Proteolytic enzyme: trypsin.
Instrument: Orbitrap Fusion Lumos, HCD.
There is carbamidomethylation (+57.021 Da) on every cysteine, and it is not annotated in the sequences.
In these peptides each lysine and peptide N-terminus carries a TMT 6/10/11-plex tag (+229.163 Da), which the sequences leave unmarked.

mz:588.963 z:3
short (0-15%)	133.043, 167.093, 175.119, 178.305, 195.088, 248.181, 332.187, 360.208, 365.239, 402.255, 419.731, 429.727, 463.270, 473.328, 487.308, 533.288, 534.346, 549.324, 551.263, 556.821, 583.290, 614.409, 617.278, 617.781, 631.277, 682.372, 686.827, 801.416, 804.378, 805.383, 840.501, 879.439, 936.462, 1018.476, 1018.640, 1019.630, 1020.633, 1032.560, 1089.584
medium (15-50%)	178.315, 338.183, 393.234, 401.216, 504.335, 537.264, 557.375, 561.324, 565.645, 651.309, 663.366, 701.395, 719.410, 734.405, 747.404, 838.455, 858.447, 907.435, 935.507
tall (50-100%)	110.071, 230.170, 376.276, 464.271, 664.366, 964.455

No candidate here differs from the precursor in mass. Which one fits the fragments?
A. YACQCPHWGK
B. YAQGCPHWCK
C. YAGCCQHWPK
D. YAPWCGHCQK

Answer: D
Compare the matched b and y ions: 5 for A, 5 for B, 6 for C and 17 for D.

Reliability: 99%
Explained peaks: 110.071 imm. H, 133.043 imm. C(cam), 167.093 int(GH-CO), 195.088 int(GH), 230.170 cleaved tag, 365.239 a1, 376.276 y1, 393.234 b1, 401.216 y4²⁺, 429.727 y5²⁺, 464.271 b2, 487.308 y2-NH3, 504.335 y2, 551.263 b7²⁺, 561.324 b3, 583.290 precursor-NH3³⁺, 631.277 b8²⁺, 651.309 y8²⁺, 664.366 y3, 686.827 y9²⁺, 719.410 a4, 747.404 b4, 858.447 y5, 879.439 a5, 907.435 b5, 936.462 a6, 964.455 b6, 1018.476 y6